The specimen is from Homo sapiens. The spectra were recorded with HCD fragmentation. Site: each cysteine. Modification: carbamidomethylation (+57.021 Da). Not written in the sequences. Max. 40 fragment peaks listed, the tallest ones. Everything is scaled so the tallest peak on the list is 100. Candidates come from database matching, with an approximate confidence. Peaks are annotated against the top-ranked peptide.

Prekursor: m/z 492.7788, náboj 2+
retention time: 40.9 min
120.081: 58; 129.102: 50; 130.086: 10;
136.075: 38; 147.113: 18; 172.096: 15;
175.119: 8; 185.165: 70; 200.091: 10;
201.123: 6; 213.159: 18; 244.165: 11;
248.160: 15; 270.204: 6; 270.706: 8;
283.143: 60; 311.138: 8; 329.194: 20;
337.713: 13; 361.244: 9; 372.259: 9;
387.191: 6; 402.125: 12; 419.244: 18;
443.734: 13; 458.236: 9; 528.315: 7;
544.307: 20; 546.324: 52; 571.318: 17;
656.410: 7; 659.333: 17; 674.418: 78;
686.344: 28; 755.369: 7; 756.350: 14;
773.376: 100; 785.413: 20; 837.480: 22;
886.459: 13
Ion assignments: 120.081 = Imm-F; 129.102 = y1-H2O; 130.086 = y1-NH3; 136.075 = Imm-Y; 147.113 = y1; 248.160 = y2; 283.143 = a2; 311.138 = b2; 337.713 = y6²⁺; 361.244 = y3; 419.244 = y7²⁺; 528.315 = y5-H2O; 546.324 = y5; 656.410 = y6-H2O; 674.418 = y6; 837.480 = y7
Rank 1: FYKGQLTK
ID confidence: 99%
Competing matches: n/a
Molecular formula: C47H73N11O12 | Monoisotopic mass: 983.5440 Da | Precursor mass error: -1.0 ppm | Bonds covered: 6 of 7 | Organism: Homo sapiens | Precursor neutral mass: 983.543 Da